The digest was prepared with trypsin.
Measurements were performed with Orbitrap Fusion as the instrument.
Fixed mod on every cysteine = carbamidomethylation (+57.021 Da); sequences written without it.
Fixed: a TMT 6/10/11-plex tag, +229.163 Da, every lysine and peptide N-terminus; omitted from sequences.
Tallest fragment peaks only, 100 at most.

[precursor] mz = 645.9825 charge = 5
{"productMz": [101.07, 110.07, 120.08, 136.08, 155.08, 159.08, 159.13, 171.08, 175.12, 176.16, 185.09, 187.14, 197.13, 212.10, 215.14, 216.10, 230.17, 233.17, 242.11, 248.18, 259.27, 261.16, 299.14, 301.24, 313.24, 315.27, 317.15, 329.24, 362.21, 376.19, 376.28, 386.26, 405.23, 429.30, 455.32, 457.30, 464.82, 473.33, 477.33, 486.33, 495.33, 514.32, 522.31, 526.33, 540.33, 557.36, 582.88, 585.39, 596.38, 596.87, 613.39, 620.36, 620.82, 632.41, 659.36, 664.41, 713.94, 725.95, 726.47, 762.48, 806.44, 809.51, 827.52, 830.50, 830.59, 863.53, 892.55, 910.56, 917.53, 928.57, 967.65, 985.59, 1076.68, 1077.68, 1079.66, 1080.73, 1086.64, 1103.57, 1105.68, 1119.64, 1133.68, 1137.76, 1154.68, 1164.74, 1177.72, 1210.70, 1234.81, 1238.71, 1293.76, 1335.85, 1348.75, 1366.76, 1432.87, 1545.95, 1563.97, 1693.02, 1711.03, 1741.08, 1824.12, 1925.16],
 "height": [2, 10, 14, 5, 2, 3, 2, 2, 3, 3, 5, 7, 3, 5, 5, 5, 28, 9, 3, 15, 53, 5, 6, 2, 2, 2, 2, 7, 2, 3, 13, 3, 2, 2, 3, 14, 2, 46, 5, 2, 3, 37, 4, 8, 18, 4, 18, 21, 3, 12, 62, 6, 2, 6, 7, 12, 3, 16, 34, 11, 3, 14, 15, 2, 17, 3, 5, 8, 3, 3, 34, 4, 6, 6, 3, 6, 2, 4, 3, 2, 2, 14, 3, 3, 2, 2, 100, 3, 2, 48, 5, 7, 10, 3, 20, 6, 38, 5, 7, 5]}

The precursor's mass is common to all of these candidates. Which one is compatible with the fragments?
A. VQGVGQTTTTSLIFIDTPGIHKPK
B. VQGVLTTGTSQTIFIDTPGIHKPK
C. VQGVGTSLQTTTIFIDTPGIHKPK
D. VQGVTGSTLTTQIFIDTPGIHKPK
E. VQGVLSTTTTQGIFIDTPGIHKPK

(B)
In terms of matched b and y ions, the counts are 16 for A, 22 for B, 17 for C, 16 for D and 17 for E.

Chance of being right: 0.99
Fragment matches:
| m/z | ion |
|---|---|
| 101.07 | immonium Q |
| 110.07 | immonium H |
| 120.08 | immonium F |
| 155.08 | int. PG |
| 159.08 | int. TG |
| 187.14 | int. LT-CO |
| 197.13 | int. LT-H2O |
| 215.14 | int. LT |
| 216.10 | int. SQ |
| 230.17 | whole tag |
| 233.17 | int. IF-CO |
| 261.16 | int. IF |
| 299.14 | int. TSQ-H2O |
| 301.24 | a1 |
| 317.15 | int. TSQ |
| 329.24 | b1 |
| 362.21 | int. TIF |
| 376.19 | int. FID |
| 376.28 | y1 |
| 405.23 | int. PGIH |
| 429.30 | a2 |
| 455.32 | y2-H2O |
| 457.30 | b2 |
| 473.33 | y2 |
| 486.33 | a3 |
| 495.33 | int. HK |
| 514.32 | b3 |
| 585.39 | a4 |
| 613.39 | b4 |
| 725.95 | y9²⁺ |
| 726.47 | b5 |
| 762.48 | int. PGIHK |
| 809.51 | b6-H2O |
| 827.52 | b6 |
| 830.59 | y3 |
| 910.56 | b7-H2O |
| 928.57 | b7 |
| 967.65 | y4 |
| 985.59 | b8 |
| 1080.73 | y5 |
| 1086.64 | b9 |
| 1137.76 | y6 |
| 1234.81 | y7 |
| 1335.85 | y8 |
| 1432.87 | y9-H2O |
| 1545.95 | y10-H2O |
| 1563.97 | y10 |
| 1693.02 | y11-H2O |
| 1711.03 | y11 |
| 1824.12 | y12 |
| 1925.16 | y13 |